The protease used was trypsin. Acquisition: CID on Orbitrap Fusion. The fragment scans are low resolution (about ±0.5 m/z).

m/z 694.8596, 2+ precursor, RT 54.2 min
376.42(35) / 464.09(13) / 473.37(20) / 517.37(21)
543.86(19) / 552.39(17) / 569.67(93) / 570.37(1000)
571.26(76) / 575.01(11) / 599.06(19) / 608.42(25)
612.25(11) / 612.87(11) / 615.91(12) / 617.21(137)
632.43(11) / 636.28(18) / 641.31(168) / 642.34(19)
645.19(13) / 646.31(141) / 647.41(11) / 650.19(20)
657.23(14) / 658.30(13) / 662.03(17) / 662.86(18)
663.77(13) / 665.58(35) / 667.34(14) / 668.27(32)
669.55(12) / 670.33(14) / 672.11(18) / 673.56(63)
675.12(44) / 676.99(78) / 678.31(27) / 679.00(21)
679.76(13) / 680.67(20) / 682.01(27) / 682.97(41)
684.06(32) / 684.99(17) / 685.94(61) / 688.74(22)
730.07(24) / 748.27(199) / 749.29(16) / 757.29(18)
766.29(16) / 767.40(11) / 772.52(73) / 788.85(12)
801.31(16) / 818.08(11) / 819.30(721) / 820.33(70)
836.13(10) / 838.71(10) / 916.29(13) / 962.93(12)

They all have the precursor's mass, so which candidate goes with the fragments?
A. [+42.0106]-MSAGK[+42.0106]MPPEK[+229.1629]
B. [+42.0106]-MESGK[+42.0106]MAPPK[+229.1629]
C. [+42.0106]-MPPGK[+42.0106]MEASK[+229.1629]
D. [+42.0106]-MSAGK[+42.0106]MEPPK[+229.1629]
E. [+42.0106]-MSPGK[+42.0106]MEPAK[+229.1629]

Answer B: [+42.0106]-MESGK[+42.0106]MAPPK[+229.1629]. Matched b and y ions per candidate: 2 for A, 11 for B, 4 for C, 6 for D and 3 for E.

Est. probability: 99%
Peaks accounted for:
y3+	570.37
y3+ M+1	571.26
y9++	608.42
b5+	617.21
y4+	641.31
y4+ M+1	642.34
prec-H2O++	685.94
b6+	748.27
b6+ M+1	749.29
y5+	772.52
b7+	819.30
b7+ M+1	820.33